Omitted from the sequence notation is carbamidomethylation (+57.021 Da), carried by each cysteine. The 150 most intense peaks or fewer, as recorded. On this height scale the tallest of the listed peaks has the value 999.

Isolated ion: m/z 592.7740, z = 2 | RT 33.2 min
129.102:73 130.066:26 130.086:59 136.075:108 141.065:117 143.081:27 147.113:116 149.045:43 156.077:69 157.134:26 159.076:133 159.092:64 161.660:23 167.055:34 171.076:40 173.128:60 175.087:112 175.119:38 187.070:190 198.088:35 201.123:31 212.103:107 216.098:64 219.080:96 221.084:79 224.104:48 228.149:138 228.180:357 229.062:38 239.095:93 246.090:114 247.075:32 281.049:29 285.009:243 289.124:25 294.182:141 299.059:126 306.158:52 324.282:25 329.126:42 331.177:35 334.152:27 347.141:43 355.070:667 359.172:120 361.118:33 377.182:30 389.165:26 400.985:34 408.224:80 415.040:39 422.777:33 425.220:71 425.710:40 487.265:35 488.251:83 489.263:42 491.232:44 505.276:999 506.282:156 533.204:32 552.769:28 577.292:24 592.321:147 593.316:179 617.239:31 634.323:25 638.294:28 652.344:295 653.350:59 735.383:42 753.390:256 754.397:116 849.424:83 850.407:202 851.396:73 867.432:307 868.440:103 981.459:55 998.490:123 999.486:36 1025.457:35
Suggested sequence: ADMNTFPNFK
Conf.: firm
Mods: none
Formula: C53H77N13O16S
Share of listed intensity explained: 56%
Bonds covered: 8 of 9
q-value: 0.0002
Protein: ATP synthase peripheral stalk subunit F6, mitochondrial (A0A9L0R3Z9)
Protein positions: 84-93
Fragment ions:
y_1-H2O: 129.10
y_1-NH3: 130.09
y_1: 147.11
a_2: 159.08
b_2: 187.07
int(NT-H2O): 198.09
int(PN): 212.10
int(NT): 216.10
int(DM-CO): 219.08
int(MN): 246.09
int(DM): 247.08
y_2: 294.18
int(MNT-H2O): 329.13
int(MNT): 347.14
int(FPN): 359.17
int(DMN): 361.12
y_3: 408.22
y_7-H2O^2+: 425.22
y_7-NH3^2+: 425.71
y_4-H2O: 487.27
y_4-NH3: 488.25
y_8-NH3^2+: 491.23
y_4: 505.28
y_4 13C: 506.28
b_5: 533.20
y_5: 652.34
y_5 13C: 653.35
y_6-H2O: 735.38
y_6: 753.39
y_6 13C: 754.40
y_7-H2O: 849.42
y_7-NH3: 850.41
y_7: 867.43
y_7 13C: 868.44
y_8-NH3: 981.46
y_8: 998.49
y_8 13C: 999.49

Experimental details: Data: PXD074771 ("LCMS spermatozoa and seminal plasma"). Source organism: Equus caballus. Sample details: material: spermatozoa (semen pellet). Peptides were produced with trypsin as the protease. Spectra were acquired by HCD fragmentation; the instrument was Q Exactive HF.